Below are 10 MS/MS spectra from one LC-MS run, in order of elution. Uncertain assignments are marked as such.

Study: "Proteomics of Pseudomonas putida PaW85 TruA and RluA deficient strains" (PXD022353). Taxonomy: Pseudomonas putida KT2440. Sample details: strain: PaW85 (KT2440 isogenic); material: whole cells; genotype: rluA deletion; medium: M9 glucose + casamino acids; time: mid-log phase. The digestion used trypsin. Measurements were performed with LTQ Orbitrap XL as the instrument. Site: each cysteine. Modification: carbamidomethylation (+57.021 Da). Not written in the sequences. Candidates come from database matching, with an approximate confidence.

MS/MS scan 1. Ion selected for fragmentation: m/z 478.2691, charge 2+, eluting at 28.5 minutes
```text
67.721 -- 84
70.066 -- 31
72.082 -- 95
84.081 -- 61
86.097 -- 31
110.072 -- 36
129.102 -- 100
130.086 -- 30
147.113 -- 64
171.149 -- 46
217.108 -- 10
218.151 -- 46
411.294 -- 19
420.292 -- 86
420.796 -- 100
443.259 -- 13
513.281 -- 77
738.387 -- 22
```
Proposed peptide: ARDAVPQAK
How sure: 85%
Calculated monoisotopic mass: 954.5247 Da | Mass error: -1.1 ppm | Neutral mass: 954.524 Da
Fragment assignments: 129.10 [y1-H2O], 72.08 [V immonium], 513.28 [b5], 147.11 [y1], 84.08 [K-NH3 immonium], 218.15 [y2], 70.07 [P immonium], 130.09 [y1-NH3], 738.39 [b7], 443.26 [y4]

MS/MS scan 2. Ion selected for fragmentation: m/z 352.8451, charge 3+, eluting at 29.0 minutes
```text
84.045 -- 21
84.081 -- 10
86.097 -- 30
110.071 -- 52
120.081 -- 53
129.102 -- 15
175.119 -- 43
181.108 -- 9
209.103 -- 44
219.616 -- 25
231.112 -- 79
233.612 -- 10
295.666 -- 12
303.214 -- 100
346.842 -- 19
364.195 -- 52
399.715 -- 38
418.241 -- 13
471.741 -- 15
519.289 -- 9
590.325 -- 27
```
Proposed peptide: unassigned
Neutral mass: 1055.513 Da

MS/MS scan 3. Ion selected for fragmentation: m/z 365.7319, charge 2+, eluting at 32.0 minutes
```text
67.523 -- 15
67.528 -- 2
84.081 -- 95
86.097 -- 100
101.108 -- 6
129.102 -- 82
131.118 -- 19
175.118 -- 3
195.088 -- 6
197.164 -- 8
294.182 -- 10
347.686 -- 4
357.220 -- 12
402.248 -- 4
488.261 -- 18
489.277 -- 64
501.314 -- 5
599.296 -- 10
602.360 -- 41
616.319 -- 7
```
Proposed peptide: KLSGGIR
How sure: 90%
Calculated monoisotopic mass: 729.4497 Da | Mass error: -0.7 ppm | Neutral mass: 729.449 Da
Fragment assignments: 86.10 [L/I immonium], 84.08 [K-NH3 immonium], 489.28 [y5], 602.36 [y6], 357.22 [p-NH3++], 101.11 [a1], 402.25 [y4], 175.12 [y1]

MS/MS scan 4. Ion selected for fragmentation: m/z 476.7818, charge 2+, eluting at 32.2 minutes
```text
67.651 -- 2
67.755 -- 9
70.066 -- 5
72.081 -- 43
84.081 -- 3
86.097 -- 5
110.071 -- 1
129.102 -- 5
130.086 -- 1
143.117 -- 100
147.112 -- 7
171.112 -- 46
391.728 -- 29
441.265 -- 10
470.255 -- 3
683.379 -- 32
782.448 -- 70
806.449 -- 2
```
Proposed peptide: AVVGRPPEK
How sure: 90%
Calculated monoisotopic mass: 951.5502 Da | Mass error: -1.2 ppm | Neutral mass: 951.549 Da
Fragment assignments: 143.12 [a2], 782.45 [y7], 171.11 [b2], 72.08 [V immonium], 683.38 [y6], 391.73 [y7++], 441.27 [y8++], 147.11 [y1], 70.07 [P immonium], 129.10 [y1-H2O], 470.26 [y4], 84.08 [K-NH3 immonium], 806.45 [b8], 130.09 [y1-NH3]

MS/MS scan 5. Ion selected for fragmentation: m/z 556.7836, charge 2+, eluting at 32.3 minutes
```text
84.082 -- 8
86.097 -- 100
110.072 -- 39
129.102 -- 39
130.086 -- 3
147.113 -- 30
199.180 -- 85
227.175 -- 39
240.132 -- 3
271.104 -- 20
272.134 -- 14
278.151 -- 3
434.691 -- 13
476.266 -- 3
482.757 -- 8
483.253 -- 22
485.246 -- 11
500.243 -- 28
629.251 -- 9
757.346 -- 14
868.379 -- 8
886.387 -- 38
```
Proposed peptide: LLEKEQTHD
How sure: 95%
Calculated monoisotopic mass: 1111.5510 Da | Mass error: +1.5 ppm | Neutral mass: 1111.553 Da
Fragment assignments: 86.10 [L/I immonium], 199.18 [a2], 110.07 [H immonium], 227.18 [b2], 886.39 [y7], 500.24 [y8++], 271.10 [y2], 757.35 [y6], 434.69 [y7-H2O++], 629.25 [y5], 868.38 [y7-H2O], 84.08 [K-NH3 immonium]

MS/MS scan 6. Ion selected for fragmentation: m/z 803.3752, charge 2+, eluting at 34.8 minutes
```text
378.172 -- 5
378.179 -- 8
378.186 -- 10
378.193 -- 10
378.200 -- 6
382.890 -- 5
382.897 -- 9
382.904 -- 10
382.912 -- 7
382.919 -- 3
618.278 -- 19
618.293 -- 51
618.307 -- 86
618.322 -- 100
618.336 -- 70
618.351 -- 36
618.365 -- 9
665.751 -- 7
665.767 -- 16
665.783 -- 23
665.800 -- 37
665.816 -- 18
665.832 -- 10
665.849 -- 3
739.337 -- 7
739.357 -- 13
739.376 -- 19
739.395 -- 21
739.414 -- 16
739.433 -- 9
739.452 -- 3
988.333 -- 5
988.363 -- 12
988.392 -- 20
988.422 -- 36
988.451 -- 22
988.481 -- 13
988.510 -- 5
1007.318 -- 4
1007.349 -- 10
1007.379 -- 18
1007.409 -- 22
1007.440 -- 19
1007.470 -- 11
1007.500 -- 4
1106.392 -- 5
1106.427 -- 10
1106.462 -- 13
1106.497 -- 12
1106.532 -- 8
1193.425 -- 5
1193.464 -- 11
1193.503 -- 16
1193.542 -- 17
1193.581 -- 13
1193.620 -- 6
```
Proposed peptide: KFHSVCNDPSTASR
How sure: 90%
Calculated monoisotopic mass: 1604.7365 Da | Mass error: -0.4 ppm | Neutral mass: 1604.736 Da
Fragment assignments: 618.32 [y6], 665.80 [y12++], 988.42 [b8], 1007.41 [y9], 1193.50 [y11], 1106.50 [y10], 739.34 [y13++]

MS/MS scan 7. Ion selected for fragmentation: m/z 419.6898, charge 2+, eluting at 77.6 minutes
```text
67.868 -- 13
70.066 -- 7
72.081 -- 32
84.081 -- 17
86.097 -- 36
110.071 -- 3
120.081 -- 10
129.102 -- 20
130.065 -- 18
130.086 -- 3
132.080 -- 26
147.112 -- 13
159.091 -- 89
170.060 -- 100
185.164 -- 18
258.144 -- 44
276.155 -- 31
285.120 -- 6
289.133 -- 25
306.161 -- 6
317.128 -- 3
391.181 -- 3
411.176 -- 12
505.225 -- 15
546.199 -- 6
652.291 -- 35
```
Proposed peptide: WFDAGDK
How sure: 80%
Neutral mass: 837.365 Da
Fragment assignments: 159.09 [W immonium], 652.29 [y6], 129.10 [y1-H2O], 84.08 [K-NH3 immonium], 505.23 [y5], 147.11 [y1], 411.18 [p-NH3++], 120.08 [F immonium], 306.16 [a2], 130.09 [y1-NH3]

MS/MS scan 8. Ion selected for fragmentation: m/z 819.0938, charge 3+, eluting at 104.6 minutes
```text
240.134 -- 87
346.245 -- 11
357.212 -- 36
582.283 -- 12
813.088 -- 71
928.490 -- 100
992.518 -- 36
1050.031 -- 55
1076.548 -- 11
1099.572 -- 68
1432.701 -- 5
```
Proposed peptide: unidentified
Neutral mass: 2454.260 Da

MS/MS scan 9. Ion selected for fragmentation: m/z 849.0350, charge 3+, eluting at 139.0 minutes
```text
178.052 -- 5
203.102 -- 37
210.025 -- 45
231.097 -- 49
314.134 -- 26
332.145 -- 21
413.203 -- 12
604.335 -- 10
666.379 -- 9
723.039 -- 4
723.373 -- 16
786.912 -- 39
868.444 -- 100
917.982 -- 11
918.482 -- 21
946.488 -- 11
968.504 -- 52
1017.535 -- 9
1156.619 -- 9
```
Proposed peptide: unknown
Neutral mass: 2544.083 Da

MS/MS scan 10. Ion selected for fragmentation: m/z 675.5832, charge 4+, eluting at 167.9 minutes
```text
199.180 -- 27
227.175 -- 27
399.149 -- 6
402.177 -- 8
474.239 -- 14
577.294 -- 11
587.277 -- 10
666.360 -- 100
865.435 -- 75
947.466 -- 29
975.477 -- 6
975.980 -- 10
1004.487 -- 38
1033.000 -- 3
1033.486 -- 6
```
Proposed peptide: ASLVLDGYQCRFDAVGSVPMMVQR
How sure: 60%
Neutral mass: 2698.304 Da
Fragment assignments: 1004.49 [y9], 947.47 [b9], 474.24 [y8++]